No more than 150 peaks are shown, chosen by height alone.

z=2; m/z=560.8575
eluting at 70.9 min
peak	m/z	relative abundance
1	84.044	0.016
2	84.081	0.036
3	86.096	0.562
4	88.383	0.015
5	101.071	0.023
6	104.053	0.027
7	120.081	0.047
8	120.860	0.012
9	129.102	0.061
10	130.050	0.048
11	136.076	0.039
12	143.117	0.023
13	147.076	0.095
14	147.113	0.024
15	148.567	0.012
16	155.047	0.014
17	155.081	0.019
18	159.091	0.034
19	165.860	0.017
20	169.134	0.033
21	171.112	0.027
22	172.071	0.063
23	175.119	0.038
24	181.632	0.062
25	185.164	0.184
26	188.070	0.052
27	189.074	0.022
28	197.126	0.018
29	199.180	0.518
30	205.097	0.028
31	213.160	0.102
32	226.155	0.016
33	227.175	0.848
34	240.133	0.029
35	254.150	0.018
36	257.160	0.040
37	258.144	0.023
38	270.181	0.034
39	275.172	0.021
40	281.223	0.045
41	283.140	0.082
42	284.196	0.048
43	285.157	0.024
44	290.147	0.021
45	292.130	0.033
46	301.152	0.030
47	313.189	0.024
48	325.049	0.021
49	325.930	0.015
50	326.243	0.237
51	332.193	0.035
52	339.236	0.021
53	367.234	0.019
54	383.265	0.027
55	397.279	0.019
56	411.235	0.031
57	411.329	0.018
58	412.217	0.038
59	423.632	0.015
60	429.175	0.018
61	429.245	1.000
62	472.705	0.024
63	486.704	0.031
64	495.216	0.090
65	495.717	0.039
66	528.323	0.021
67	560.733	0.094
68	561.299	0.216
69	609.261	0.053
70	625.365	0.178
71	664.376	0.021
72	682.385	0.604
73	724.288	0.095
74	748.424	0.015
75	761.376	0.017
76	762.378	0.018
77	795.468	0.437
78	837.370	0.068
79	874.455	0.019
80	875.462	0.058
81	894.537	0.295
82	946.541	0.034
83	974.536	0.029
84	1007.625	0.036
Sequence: ILVIGPVPGQK (prob. 0.99)
Modifications: none
Chemical formula: C53H93N13O13
Calculated monoisotopic mass: 1119.7016 Da
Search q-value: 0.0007
Observed mass: 1119.700 Da
Termini: one end was not made by the enzyme
Order not fixed by the main ion series: P6-V7
Interpreted peaks:
147.113: y(1)
275.172: y(2)
332.193: y(3)
429.245: y(4)
625.365: y(6)
313.189: y(6)²⁺
682.385: y(7)
795.468: y(8)
894.537: y(9)
1007.625: y(10)
227.175: b(2)
326.243: b(3)
129.102: y(1)-H2O
257.160: y(2)-H2O
258.144: y(2)-NH3
411.235: y(4)-H2O
412.217: y(4)-NH3
199.180: a(2)
143.117: IG-CO internal
155.081: GP internal
169.134: PV-CO internal
171.112: IG internal
185.164: LV-CO internal
197.126: PV internal
213.160: LV internal
254.150: GPV internal
270.181: VIG internal
283.140: PGQ internal
367.234: VIGP internal
383.265: LVIG internal
84.044: imm Q-NH3
84.081: imm K-NH3
86.096: imm L/I
101.071: imm Q

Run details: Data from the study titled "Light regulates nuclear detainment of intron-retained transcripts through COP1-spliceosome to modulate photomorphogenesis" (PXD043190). Taxonomy: Arabidopsis thaliana. Conditions of this sample: genotype: DCS2 overexpression (YFP tag); treatment: immunoprecipitation bait DCS2 (YFP tag). Proteolysis was carried out with trypsin. MS2 spectra: HCD, acquired on Orbitrap Fusion.